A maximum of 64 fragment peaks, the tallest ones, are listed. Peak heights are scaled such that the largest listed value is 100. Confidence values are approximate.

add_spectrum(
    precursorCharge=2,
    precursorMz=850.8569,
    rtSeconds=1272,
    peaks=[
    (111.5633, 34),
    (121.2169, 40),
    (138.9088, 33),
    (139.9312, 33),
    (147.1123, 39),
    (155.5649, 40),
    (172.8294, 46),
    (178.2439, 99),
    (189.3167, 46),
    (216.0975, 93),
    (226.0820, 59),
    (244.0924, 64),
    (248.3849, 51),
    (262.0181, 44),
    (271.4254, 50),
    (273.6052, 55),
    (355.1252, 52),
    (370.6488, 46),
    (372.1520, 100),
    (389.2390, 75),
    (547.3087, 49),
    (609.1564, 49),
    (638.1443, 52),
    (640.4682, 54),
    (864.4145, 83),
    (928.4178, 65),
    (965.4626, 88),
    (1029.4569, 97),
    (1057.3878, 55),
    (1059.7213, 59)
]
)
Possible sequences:
1) NEQGNETSM(+15.99)M(+15.99)SALEK [99%]
Modifications: oxidation on M9 and oxidation on M10
Chemical formula: C65H109N19O30S2
Cleavages seen: 7 of 14
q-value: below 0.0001
Order not shown by the fragments: N1-E2, G4-E6, S8-M10, S11-A12, L13-E14
Labelled peaks:
147.1123 → y_1+
216.0975 → a_2+
226.0820 → b_2-H2O+
244.0924 → b_2+
355.1252 → b_3-NH3+
372.1520 → b_3+
389.2390 → y_3+
547.3087 → y_5+
864.4145 → y_8-CH4SO+
928.4178 → y_8+
965.4626 → y_9-CH4SO+
1029.4569 → y_9+

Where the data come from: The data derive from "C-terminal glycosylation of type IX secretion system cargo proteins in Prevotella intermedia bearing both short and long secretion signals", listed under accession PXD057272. Origin (species): Prevotella intermedia ATCC 25611 = DSM 20706. The peptides result from digestion with trypsin. Instrument: Orbitrap Fusion Lumos.